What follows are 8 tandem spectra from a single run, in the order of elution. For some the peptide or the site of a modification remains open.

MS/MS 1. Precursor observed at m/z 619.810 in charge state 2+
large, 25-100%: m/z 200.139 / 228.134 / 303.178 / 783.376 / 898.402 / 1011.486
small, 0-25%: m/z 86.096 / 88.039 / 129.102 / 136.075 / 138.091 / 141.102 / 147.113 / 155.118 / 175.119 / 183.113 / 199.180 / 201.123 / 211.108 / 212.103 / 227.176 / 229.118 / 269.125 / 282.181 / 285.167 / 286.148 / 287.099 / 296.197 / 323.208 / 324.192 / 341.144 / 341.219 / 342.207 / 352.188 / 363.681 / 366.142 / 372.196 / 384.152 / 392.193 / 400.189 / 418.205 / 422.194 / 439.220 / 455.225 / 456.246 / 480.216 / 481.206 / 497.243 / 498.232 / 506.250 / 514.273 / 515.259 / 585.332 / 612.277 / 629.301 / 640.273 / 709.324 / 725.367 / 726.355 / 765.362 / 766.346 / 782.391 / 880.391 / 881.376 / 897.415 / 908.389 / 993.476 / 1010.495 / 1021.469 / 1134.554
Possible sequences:
1) NLIDGPNPN(+0.98)QR: very high, 99%
Identified fragments: [(86.096, "imm L/I"), (88.039, "imm D"), (175.119, "y1"), (199.180, "internal LI-CO"), (200.139, "a2"), (201.123, "internal ID-CO"), (211.108, "b2-NH3"), (212.103, "internal PN"), (227.176, "internal LI"), (228.134, "b2"), (229.118, "internal ID"), (269.125, "internal GPN"), (285.167, "y2-H2O"), (286.148, "y2-NH3"), (303.178, "y2"), (323.208, "b3-H2O"), (324.192, "b3-NH3"), (341.144, "internal PN(+0.98)Q"), (341.219, "b3"), (363.681, "y6++"), (384.152, "internal DGPN"), (392.193, "y7++"), (418.205, "y3"), (439.220, "b4-NH3"), (456.246, "b4"), (497.243, "y9-H2O++"), (498.232, "y4-NH3"), (506.250, "y9++"), (515.259, "y4"), (612.277, "y5-NH3"), (629.301, "y5"), (709.324, "y6-NH3"), (726.355, "y6"), (766.346, "y7-NH3"), (783.376, "y7"), (880.391, "y8-H2O"), (881.376, "y8-NH3"), (898.402, "y8"), (993.476, "y9-H2O"), (1011.486, "y9")]

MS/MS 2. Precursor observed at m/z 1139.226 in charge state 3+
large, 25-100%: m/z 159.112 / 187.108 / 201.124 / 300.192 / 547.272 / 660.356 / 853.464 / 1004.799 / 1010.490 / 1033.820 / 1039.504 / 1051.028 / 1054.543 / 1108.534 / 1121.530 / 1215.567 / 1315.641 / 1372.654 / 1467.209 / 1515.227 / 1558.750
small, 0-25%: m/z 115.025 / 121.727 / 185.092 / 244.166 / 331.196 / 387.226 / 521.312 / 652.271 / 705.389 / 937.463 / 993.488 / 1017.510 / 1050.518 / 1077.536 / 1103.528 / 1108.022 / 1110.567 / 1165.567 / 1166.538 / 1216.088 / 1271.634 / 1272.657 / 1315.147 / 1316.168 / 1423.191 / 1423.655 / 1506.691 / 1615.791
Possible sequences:
1) SVLSPSTN(+0.98)SLVDDQVRNENNEVNKDISESPK: low, 50%
2) SVLSPSTNSLVDDQVRN(+0.98)ENNEVNKDISESPK: very low, 10%
3) SVLSPSTNSLVDDQVRNENN(+0.98)EVNKDISESPK: very low, 10%
4) SVLSPSTNSLVDDQVRNENNEVNKDISESPK via the M+1 peak: very low, 10%
Identified fragments under the best match: [(159.112, "a2"), (185.092, "internal SP"), (187.108, "b2"), (201.124, "internal LS"), (244.166, "y2"), (300.192, "b3"), (331.196, "y3"), (387.226, "b4"), (547.272, "y5"), (660.356, "y6"), (1017.510, "y9"), (1050.518, "y18++"), (1051.028, "y18++ isotope"), (1108.022, "y19++"), (1165.567, "y20++"), (1271.634, "y22++"), (1315.147, "y23++"), (1315.641, "y23++ isotope"), (1372.654, "y24++"), (1423.191, "y25++"), (1506.691, "y27-NH3++"), (1515.227, "y27++"), (1558.750, "y28++")]

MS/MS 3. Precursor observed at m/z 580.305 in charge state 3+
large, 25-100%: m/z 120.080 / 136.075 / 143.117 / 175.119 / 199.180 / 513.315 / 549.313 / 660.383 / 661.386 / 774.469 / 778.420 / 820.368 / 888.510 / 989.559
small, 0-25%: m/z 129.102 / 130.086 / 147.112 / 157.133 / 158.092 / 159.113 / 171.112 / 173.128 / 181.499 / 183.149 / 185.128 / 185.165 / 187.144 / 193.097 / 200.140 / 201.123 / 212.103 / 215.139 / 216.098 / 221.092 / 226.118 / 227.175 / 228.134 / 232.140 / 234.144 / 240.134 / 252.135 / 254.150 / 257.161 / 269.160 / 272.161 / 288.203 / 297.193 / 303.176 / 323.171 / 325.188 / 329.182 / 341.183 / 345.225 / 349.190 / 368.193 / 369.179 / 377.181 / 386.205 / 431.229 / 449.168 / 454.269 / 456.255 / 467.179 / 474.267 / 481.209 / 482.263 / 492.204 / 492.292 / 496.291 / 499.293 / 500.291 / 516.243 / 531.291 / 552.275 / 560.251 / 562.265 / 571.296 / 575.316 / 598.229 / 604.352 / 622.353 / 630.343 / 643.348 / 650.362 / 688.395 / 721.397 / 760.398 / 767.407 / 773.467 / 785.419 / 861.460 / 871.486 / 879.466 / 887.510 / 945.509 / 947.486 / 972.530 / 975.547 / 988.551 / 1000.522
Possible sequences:
1) GNQM(+15.99)IISVTGATGFIGR via the M+1 peak: very high, 99%
Identified fragments: [(120.080, "imm F"), (158.092, "y1-NH3"), (175.119, "y1"), (232.140, "y2"), (345.225, "y3"), (431.229, "y9-H2O++"), (492.292, "y4"), (549.313, "y5"), (560.251, "b5"), (650.362, "y6"), (721.397, "y7"), (778.420, "y8"), (861.460, "y9-H2O"), (879.466, "y9")]

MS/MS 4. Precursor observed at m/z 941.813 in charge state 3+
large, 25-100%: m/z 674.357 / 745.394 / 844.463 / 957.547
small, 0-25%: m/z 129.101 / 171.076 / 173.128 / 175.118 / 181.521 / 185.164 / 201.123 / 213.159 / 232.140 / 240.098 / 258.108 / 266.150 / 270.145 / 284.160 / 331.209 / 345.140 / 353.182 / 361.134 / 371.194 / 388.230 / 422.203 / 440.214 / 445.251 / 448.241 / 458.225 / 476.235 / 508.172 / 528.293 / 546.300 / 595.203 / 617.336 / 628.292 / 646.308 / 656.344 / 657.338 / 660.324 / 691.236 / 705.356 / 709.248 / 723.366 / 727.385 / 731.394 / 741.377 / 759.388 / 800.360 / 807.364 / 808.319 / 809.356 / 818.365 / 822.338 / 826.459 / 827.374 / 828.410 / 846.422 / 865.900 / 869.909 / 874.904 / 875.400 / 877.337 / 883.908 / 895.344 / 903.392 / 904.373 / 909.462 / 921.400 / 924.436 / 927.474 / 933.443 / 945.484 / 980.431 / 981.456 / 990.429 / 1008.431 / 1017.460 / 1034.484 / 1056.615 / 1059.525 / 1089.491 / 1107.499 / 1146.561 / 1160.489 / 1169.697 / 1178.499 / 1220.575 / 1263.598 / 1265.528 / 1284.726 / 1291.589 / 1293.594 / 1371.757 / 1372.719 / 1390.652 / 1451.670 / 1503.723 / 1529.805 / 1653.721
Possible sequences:
1) LSSTSPSVSVNSM(+15.99)GTSDIVLVAGATGGVGR via the M+1 peak: very high, 99%
Identified fragments: [(173.128, "a2"), (175.118, "y1"), (185.164, "internal IV-CO"), (201.123, "b2"), (213.159, "internal IV"), (232.140, "y2"), (266.150, "internal PSV-H2O"), (270.145, "b3-H2O"), (284.160, "internal PSV"), (331.209, "y3"), (361.134, "internal GTSD"), (371.194, "b4-H2O"), (388.230, "y4"), (445.251, "y5"), (448.241, "a5"), (458.225, "b5-H2O"), (476.235, "b5"), (528.293, "y6-H2O"), (546.300, "y6"), (617.336, "y7"), (656.344, "y8-H2O"), (657.338, "y8-NH3"), (660.324, "b7"), (674.357, "y8"), (727.385, "y9-H2O"), (731.394, "a8"), (741.377, "b8-H2O"), (745.394, "y9"), (759.388, "b8"), (826.459, "y10-H2O"), (828.410, "b9-H2O"), (844.463, "y10"), (846.422, "b9"), (927.474, "b10-H2O"), (945.484, "b10"), (957.547, "y11"), (1056.615, "y12"), (1059.525, "b11"), (1146.561, "b12"), (1169.697, "y13"), (1284.726, "y14"), (1293.594, "b13"), (1371.757, "y15"), (1451.670, "b15"), (1653.721, "b17")]

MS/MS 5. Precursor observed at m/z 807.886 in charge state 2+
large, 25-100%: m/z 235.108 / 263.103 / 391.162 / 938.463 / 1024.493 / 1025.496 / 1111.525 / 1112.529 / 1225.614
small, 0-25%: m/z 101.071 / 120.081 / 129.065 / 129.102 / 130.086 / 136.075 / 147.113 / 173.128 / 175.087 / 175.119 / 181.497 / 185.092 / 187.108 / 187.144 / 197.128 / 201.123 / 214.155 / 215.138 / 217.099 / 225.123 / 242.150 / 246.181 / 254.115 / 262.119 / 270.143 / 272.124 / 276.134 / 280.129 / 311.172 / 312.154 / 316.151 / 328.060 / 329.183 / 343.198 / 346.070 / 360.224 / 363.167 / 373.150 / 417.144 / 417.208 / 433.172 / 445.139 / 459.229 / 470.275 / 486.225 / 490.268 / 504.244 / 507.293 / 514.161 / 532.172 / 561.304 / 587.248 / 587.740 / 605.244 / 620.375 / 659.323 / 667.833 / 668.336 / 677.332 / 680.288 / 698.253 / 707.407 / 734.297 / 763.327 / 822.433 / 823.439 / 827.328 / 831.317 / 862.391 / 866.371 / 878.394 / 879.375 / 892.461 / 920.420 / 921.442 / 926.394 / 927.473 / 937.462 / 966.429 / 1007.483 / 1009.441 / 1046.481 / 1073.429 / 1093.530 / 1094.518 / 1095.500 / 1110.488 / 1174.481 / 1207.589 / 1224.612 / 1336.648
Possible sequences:
1) DFQLSSN(+0.98)DSLFNVK: very high, 99%
Identified fragments: [(101.071, "imm Q"), (120.081, "imm F"), (129.102, "y1-H2O"), (130.086, "y1-NH3"), (147.113, "y1"), (173.128, "internal LS-CO"), (201.123, "internal LS"), (214.155, "internal QL-CO"), (235.108, "a2"), (242.150, "internal QL"), (246.181, "y2"), (262.119, "internal FN"), (263.103, "b2"), (276.134, "internal FQ"), (311.172, "internal QLS-H2O"), (316.151, "internal DSL"), (329.183, "internal QLS"), (343.198, "y3-NH3"), (360.224, "y3"), (363.167, "a3"), (373.150, "b3-H2O"), (391.162, "b3"), (490.268, "y4-NH3"), (504.244, "b4"), (507.293, "y4"), (620.375, "y5"), (667.833, "y12-H2O++"), (707.407, "y6"), (822.433, "y7"), (937.462, "y8"), (1024.493, "y9"), (1111.525, "y10"), (1207.589, "y11-NH3"), (1224.612, "y11")]

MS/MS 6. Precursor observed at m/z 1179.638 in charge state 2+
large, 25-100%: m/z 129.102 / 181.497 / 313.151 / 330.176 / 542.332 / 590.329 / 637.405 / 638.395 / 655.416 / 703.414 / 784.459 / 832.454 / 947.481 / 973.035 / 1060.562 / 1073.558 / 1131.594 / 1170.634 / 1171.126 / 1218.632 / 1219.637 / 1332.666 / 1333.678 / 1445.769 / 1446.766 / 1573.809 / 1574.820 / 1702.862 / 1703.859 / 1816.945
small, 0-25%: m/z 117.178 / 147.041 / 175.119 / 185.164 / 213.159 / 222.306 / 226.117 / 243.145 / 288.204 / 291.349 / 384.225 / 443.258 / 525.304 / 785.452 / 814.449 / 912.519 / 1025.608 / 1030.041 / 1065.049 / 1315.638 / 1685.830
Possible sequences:
1) VLSNKIEQLNSAIDEISSQLR via the M+1 peak: low, 60%
2) VLSNKIEQLN(+0.98)SAIDEISSQLR: very low, 35%
Identified fragments under the best match: [(175.119, "y1"), (185.164, "a2"), (213.159, "b2"), (243.145, "internal NK"), (288.204, "y2"), (330.176, "internal SNK"), (525.304, "b5-NH3"), (542.332, "b5"), (590.329, "y5"), (637.405, "b6-H2O"), (638.395, "b6-NH3"), (655.416, "b6"), (703.414, "y6"), (784.459, "b7"), (814.449, "y7-H2O"), (832.454, "y7"), (912.519, "b8"), (947.481, "y8"), (1025.608, "b9"), (1060.562, "y9"), (1131.594, "y10"), (1170.634, "parent-NH3++"), (1171.126, "parent-NH3++ isotope"), (1218.632, "y11"), (1219.637, "y11 isotope"), (1315.638, "y12-NH3"), (1332.666, "y12"), (1333.678, "y12 isotope"), (1445.769, "y13"), (1446.766, "y13 isotope"), (1573.809, "y14"), (1574.820, "y14 isotope"), (1685.830, "y15-NH3"), (1702.862, "y15"), (1703.859, "y15 isotope")]

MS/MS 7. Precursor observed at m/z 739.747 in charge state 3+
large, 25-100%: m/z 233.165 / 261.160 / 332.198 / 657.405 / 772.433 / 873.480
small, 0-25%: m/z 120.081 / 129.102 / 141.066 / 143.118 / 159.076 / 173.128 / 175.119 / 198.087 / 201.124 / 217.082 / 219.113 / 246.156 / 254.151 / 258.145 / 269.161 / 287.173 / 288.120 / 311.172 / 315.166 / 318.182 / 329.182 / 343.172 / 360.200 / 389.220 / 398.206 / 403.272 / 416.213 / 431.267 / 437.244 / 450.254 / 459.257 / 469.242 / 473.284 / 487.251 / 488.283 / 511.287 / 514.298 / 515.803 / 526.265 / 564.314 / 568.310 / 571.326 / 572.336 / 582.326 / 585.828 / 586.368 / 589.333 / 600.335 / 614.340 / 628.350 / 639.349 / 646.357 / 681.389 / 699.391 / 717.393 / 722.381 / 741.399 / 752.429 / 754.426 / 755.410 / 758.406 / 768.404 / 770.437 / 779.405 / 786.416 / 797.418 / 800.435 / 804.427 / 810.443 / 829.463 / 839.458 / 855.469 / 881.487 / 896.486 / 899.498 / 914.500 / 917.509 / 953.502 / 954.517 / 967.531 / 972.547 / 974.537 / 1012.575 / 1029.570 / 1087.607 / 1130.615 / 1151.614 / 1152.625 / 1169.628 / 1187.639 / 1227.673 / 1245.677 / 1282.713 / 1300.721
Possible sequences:
1) LFAVGTGASLIGTGVTN(+0.98)ALINAR: very high, 99%
Identified fragments: [(120.081, "imm F"), (141.066, "internal GT-H2O"), (159.076, "internal GT"), (173.128, "internal SL-CO"), (175.119, "y1"), (201.124, "internal SL"), (217.082, "internal TN(+0.98)"), (219.113, "internal FA"), (233.165, "a2"), (246.156, "y2"), (258.145, "internal VGT"), (261.160, "b2"), (288.120, "internal TN(+0.98)A"), (315.166, "internal VGTG"), (318.182, "internal FAV"), (329.182, "internal AVGT"), (332.198, "b3"), (343.172, "y3-NH3"), (360.200, "y3"), (403.272, "a4"), (431.267, "b4"), (437.244, "y8++"), (473.284, "y4"), (488.283, "b5"), (571.326, "b6-H2O"), (586.368, "y5"), (589.333, "b6"), (628.350, "b7-H2O"), (646.357, "b7"), (657.405, "y6"), (717.393, "b8"), (755.410, "y7-NH3"), (772.433, "y7"), (786.416, "b9-H2O"), (804.427, "b9"), (855.469, "y8-H2O"), (873.480, "y8"), (899.498, "b10-H2O"), (917.509, "b10"), (972.547, "y9"), (1012.575, "b11-H2O"), (1029.570, "y10"), (1087.607, "b12"), (1130.615, "y11"), (1169.628, "y12-H2O"), (1187.639, "y12"), (1227.673, "b14-H2O"), (1245.677, "b14"), (1282.713, "y13-H2O"), (1300.721, "y13")]

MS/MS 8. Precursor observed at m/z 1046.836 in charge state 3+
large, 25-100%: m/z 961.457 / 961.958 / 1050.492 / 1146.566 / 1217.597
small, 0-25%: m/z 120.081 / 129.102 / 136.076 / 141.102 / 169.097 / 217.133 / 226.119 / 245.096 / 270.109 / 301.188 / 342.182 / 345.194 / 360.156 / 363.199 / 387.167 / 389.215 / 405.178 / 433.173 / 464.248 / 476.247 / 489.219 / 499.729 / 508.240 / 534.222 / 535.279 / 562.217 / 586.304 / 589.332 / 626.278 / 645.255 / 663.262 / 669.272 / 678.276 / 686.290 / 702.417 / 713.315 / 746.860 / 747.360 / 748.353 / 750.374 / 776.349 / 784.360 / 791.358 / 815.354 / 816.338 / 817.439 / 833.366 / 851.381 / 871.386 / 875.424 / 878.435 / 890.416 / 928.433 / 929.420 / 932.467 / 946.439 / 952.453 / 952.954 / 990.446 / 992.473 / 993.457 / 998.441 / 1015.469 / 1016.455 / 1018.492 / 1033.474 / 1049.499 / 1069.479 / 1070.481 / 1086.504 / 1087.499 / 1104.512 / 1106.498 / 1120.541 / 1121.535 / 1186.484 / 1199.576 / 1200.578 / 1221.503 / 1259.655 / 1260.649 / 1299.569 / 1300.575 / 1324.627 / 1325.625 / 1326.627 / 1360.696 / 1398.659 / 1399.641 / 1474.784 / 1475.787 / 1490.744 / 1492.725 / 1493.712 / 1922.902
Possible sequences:
1) QAYAHDFISALPN(+0.98)GYETLVDDDLLSGGQK: high, 90%
Identified fragments: [(120.081, "imm F"), (129.102, "y1-H2O"), (136.076, "imm Y"), (270.109, "internal PN(+0.98)G"), (389.215, "y4"), (433.173, "internal PN(+0.98)GY"), (476.247, "y5"), (508.240, "b9-H2O++"), (562.217, "internal PN(+0.98)GYE"), (589.332, "y6"), (663.262, "internal PN(+0.98)GYET"), (686.290, "b6"), (702.417, "y7"), (815.354, "b7-H2O"), (816.338, "b7-NH3"), (817.439, "y8"), (833.366, "b7"), (928.433, "b8-H2O"), (929.420, "b8-NH3"), (932.467, "y9"), (946.439, "b8"), (952.453, "y18-H2O++"), (952.954, "y18-H2O++ isotope"), (961.457, "y18++"), (961.958, "y18++ isotope"), (1015.469, "b9-H2O"), (1016.455, "b9-NH3"), (1033.474, "b9"), (1086.504, "b10-H2O"), (1087.499, "b10-H2O isotope"), (1104.512, "b10"), (1146.566, "y11"), (1199.576, "b11-H2O"), (1200.578, "b11-NH3"), (1217.597, "b11"), (1259.655, "y12"), (1260.649, "y12 isotope"), (1360.696, "y13")]

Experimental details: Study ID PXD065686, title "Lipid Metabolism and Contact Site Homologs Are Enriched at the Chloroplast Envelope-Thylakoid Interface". The sample under study is from Lathyrus oleraceus. The study asks how lipids move from the chloroplast envelope to the thylakoid membrane, testing for direct membrane contacts. Pea chloroplast membranes were split into inner envelope and thylakoid fractions and then separated on continuous sucrose gradients. Serial gradient fractions were profiled by proteomics to find proteins enriched in an intermediate-density membrane population. Recorded for this sample: material: chloroplast membrane fraction; extract: sucrose gradient membrane fraction, in-gel tryptic digest. Digested with trypsin. MS used: Orbitrap Eclipse.